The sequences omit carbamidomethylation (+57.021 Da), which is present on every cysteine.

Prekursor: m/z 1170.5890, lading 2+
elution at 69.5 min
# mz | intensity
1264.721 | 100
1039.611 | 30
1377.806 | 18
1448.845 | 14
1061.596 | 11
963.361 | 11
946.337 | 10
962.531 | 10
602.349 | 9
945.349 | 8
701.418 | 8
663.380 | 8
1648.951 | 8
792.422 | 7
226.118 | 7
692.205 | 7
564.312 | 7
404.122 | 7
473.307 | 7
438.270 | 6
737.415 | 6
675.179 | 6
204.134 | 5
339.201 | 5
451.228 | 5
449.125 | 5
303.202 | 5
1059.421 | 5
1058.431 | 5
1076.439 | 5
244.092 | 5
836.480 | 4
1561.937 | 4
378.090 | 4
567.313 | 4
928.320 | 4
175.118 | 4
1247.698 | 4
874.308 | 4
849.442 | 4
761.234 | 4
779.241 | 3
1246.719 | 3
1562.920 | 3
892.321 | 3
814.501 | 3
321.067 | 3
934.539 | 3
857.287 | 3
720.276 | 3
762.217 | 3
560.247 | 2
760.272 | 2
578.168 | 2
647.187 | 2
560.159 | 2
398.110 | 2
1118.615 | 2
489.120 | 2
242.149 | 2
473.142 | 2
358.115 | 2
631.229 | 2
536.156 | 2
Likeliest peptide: NECCGASLAIPQPQIVEGLVGK (prob. 0.99)
Calculated monoisotopic mass: 2339.1614 Da
Mass error: +0.9 ppm
Intensity explained: 81%
Bonds covered: 14 of 21
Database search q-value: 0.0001
Assigned peaks:
y_12: 1264.72
y_10: 1039.61
y_13: 1377.81
y_14: 1448.85
b_9: 963.36
b_9-NH3: 946.34
y_6: 602.35
b_9-H2O: 945.35
y_7: 701.42
int. PQPQIV: 663.38
y_16: 1648.95
int. PQ: 226.12
b_6: 692.21
int. PQPQI: 564.31
b_3: 404.12
y_5: 473.31
int. PQIV: 438.27
b_6-NH3: 675.18
y_2: 204.13
int. IPQ: 339.20
int. PQPQ: 451.23
int. CCGA: 449.13
y_3: 303.20
b_10-NH3: 1059.42
b_10-H2O: 1058.43
b_10: 1076.44
b_2: 244.09
y_15: 1561.94
int. CCG: 378.09
int. PQIVE: 567.31
y_12-NH3: 1247.70
b_8-H2O: 874.31
b_7-H2O: 761.23
b_7: 779.24
y_12-H2O: 1246.72
b_8: 892.32
y_8: 814.50
int. CC: 321.07
b_7-NH3: 762.22
int. QI: 242.15

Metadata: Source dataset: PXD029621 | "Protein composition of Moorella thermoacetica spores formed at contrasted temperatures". Organism: Moorella thermoacetica ATCC 39073. Experimental condition: strain: ATCC 39073; material: spores; treatment: sporulation at 55 °C; medium: meat liver agar; extract: total spore protein extract. Cleaved with trypsin. The instrument in this experiment was Exactive Plus; ions were fragmented by HCD.